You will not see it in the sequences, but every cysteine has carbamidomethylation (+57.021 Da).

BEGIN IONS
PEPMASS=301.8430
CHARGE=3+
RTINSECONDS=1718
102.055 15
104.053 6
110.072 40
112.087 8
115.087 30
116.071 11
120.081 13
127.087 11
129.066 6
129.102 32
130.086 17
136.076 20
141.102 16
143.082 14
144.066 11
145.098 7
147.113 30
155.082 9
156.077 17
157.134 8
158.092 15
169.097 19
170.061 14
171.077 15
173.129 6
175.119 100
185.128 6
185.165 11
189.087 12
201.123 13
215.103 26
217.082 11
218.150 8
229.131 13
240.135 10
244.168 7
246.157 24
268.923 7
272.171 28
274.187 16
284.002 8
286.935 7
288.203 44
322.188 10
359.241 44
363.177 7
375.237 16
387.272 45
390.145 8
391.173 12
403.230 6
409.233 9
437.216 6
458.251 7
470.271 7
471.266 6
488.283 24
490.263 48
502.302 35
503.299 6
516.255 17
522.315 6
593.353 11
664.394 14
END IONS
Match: AAPAALHPR, probability 99%
Modified residues: none
Calculated mass: 902.5086 Da
Error: -1.6 ppm
Share of listed intensity explained: 27%
From protein: DNA replication licensing factor MCM4 (A0A8R2M3X2)
Measured neutral mass: 902.507 Da
Order not fixed by the main ion series: none
Assigned peaks:
- 110.072: H immonium
- 112.087: R-NH3 immonium
- 115.087: a2
- 143.082: b2
- 158.092: y1-NH3
- 175.119: y1
- 240.135: b3
- 272.171: y2
- 322.188: internal ALH
- 409.233: y3
- 522.315: y4
- 593.353: y5
- 664.394: y6

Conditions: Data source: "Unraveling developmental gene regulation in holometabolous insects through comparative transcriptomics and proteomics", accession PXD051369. The sample was obtained from Bombyx mori. Conditions of this sample: material: whole animal; time: egg, freshly laid (white); stage: egg. Protein digestion was performed with trypsin. Run on Orbitrap Exploris 480, fragmented with HCD.